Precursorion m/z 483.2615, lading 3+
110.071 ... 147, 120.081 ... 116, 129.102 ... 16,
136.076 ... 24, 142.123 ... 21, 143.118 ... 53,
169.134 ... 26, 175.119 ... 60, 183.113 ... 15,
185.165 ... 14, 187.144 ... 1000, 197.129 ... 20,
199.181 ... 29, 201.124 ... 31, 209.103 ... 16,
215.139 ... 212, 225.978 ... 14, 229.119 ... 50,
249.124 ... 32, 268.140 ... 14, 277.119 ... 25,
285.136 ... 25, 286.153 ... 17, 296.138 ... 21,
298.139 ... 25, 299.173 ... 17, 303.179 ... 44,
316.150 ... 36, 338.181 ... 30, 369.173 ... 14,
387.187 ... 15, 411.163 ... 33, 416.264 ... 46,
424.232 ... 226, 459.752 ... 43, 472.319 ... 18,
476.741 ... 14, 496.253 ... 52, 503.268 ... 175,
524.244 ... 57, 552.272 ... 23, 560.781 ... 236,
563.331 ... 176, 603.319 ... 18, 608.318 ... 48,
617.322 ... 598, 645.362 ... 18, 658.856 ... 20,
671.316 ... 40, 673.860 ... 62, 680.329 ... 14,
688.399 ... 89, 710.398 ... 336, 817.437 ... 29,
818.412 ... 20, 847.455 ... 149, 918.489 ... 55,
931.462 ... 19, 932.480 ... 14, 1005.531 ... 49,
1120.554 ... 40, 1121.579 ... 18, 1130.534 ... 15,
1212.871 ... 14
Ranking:
1. TLLDSAHFFIQR - 99%
Chemical formula: C67H102N18O18
Mass error: +0.5 ppm
Intensity explained: 83%
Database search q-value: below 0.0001
Matched peaks:
110.071 ... 147 "Imm-H", 120.081 ... 116 "Imm-F", 129.102 ... 16 "none",
136.076 ... 24 "none", 142.123 ... 21 "none", 143.118 ... 53 "none",
169.134 ... 26 "none", 175.119 ... 60 "y1", 183.113 ... 15 "none",
185.165 ... 14 "none", 187.144 ... 1000 "a2", 197.129 ... 20 "b2-18",
199.181 ... 29 "none", 201.124 ... 31 "internal-LD-28", 209.103 ... 16 "internal-AH",
215.139 ... 212 "b2", 225.978 ... 14 "none", 229.119 ... 50 "internal-LD",
249.124 ... 32 "none", 268.140 ... 14 "none", 277.119 ... 25 "none",
285.136 ... 25 "internal-HF", 286.153 ... 17 "y2-17", 296.138 ... 21 "none",
298.139 ... 25 "internal-LDS-18", 299.173 ... 17 "none", 303.179 ... 44 "y2",
316.150 ... 36 "internal-LDS", 338.181 ... 30 "none", 369.173 ... 14 "none",
387.187 ... 15 "internal-LDSA", 411.163 ... 33 "internal-DSAH", 416.264 ... 46 "y3",
424.232 ... 226 "y6^2", 459.752 ... 43 "y7^2", 472.319 ... 18 "none",
476.741 ... 14 "none", 496.253 ... 52 "none", 503.268 ... 175 "y8^2",
524.244 ... 57 "none", 552.272 ... 23 "y9-17^2", 560.781 ... 236 "y9^2",
563.331 ... 176 "y4", 603.319 ... 18 "none", 608.318 ... 48 "y10-18^2",
617.322 ... 598 "y10^2", 645.362 ... 18 "none", 658.856 ... 20 "none",
671.316 ... 40 "none", 673.860 ... 62 "y11^2", 680.329 ... 14 "none",
688.399 ... 89 "none", 710.398 ... 336 "y5", 817.437 ... 29 "none",
818.412 ... 20 "none", 847.455 ... 149 "y6", 918.489 ... 55 "y7",
931.462 ... 19 "none", 932.480 ... 14 "none", 1005.531 ... 49 "y8",
1120.554 ... 40 "y9", 1121.579 ... 18 "none", 1130.534 ... 15 "none",
1212.871 ... 14 "none"

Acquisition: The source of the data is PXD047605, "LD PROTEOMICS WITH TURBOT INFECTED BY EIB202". The biological material was derived from Scophthalmus maximus. The protease used was trypsin. MS2 spectra: HCD, acquired on Q Exactive HF.